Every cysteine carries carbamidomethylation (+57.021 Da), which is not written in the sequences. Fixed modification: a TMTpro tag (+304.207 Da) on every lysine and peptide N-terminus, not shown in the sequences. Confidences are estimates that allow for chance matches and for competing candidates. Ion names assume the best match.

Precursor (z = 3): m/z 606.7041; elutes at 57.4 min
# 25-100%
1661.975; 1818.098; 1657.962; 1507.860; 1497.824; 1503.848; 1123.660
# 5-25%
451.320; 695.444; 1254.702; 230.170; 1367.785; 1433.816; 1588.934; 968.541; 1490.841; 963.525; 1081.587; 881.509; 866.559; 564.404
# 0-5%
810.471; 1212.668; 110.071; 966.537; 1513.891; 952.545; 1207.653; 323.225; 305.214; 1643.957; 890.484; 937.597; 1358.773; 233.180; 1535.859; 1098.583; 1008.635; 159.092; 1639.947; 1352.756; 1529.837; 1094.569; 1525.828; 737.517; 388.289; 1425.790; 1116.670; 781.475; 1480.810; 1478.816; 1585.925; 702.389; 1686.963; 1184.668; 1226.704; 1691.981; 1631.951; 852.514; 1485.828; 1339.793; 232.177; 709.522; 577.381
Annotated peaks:
451.320 → y1
564.404 → y2
695.444 → y3
810.471 → y4
881.509 → y5
952.545 → y6
1081.587 → y7
737.517 → b1
866.559 → b2
937.597 → b3
1008.635 → b4
1123.660 → b5
1254.702 → b6
1367.785 → b7
709.522 → a1
1226.704 → a6
1339.793 → a7
1818.098 → p
305.214 → tag ion
Putative peptide: KEAADMLK - secure
Chemical formula: C62[13C]21H143N13[15N]6O22S; Error: +0.1 ppm; Intensity explained: 30%; From protein: Dynamin-1-like protein (Dnm1l, O35303); Location: 730-737; Residues whose order the peaks leave open: none

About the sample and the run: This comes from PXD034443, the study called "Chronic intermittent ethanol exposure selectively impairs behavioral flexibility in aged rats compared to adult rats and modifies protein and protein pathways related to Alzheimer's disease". The sample is from Rattus norvegicus. Sample details: material: hippocampus; time: young adult (8 weeks old at start); tmt mix: ethanol gavage and water gavage rats; fraction: 7. The digest was prepared with trypsin. MS instrument: Q Exactive HF.